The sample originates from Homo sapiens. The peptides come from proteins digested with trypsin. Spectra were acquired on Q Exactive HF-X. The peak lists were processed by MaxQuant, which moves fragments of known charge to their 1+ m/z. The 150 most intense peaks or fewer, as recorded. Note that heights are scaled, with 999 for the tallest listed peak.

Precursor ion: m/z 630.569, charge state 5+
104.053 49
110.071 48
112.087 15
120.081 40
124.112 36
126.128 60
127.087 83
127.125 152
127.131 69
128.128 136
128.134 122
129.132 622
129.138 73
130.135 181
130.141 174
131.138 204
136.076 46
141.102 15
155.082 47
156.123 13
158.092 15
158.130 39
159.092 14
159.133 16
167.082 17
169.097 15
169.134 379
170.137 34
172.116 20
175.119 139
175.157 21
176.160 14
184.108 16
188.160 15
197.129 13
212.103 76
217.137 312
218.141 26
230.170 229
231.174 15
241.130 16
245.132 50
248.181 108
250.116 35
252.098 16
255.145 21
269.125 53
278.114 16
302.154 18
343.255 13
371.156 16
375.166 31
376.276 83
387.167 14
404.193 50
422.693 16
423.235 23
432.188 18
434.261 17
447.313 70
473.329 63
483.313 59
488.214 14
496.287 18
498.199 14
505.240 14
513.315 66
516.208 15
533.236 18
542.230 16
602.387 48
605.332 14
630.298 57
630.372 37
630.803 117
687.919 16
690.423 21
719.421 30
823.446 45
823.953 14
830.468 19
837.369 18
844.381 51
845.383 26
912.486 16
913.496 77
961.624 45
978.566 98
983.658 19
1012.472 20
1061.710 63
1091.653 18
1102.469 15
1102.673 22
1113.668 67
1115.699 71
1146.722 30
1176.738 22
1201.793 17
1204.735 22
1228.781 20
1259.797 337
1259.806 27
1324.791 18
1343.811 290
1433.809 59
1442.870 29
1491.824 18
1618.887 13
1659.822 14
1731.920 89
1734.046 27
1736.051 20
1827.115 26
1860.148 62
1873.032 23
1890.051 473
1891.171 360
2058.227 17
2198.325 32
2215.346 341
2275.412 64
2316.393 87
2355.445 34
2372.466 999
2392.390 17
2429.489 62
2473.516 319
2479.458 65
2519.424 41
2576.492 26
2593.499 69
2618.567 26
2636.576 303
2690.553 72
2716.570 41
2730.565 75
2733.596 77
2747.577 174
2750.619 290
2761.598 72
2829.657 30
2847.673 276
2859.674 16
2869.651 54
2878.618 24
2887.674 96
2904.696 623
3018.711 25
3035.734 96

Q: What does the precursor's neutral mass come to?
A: Result 3147.809 Da; calc: (m/z − 1.00728) × 5.

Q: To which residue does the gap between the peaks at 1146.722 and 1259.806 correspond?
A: Observed difference: 113.084. Matching residue: leucine or isoleucine (L/I). Residue mass: 113.084.

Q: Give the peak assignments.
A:
| m/z | ion |
|---|---|
| 175.12 | y1 +R |
| 513.32 | y4 +PIQ |
| 983.66 | y6 +LK[TMT6plex] |
| 1146.72 | y7 +Y |
| 1259.81 | y8 +L |
| 687.92 | y9 2+ +D |
| 2275.41 | y13 |
| 2372.47 | y14 +P |
| 2473.52 | y15 +T |
| 2636.58 | y16 +Y |
| 2750.62 | y17 +N |
| 2847.67 | y18 +P |
| 2904.70 | y19 +G |
| 3035.73 | y20 +M |
| 245.13 | b2 +IM |
| 302.15 | b3 +G |
| 158.09 | y1-NH3 |
| 496.29 | y4-NH3 |
| 2355.45 | y14-NH3 |
| 2618.57 | y16-H2O |
| 2887.67 | y19-NH3 |
| 3018.71 | y20-NH3 |
| 217.14 | a2 |
| 127.09 | internal-GP-CO |
| 155.08 | internal-GP |
| 184.11 | internal-PN-CO |
| 212.10 | internal-PN |
| 269.13 | internal-GPN |
| 278.11 | internal-NY |
| 375.17 | internal-PNY |
| 432.19 | internal-GPNY |
| 1113.67 | internal-PGK[TMT6plex]K[TMT6plex]ED |
| 104.05 | immonium M |
| 112.09 | immonium R-NH3 |
| 136.08 | immonium Y |
| 230.17 | intact tag |
| 126.13 | reporter ion |
| 127.13 | reporter ion |
| 127.13 | reporter ion |
| 128.13 | reporter ion |
| 128.13 | reporter ion |
| 129.13 | reporter ion |
| 129.14 | reporter ion |
| 130.14 | reporter ion |
| 130.14 | reporter ion |
| 131.14 | reporter ion |
| 218.14 | a2 13C |
| 231.17 | intact tag 13C |

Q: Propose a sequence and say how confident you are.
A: {"IMGPNYTPGK[TMT6plex]K[TMT6plex]EDLYLK[TMT6plex]PIQR": "almost certain"}

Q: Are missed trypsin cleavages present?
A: Uncut after K10 and K11; total 2.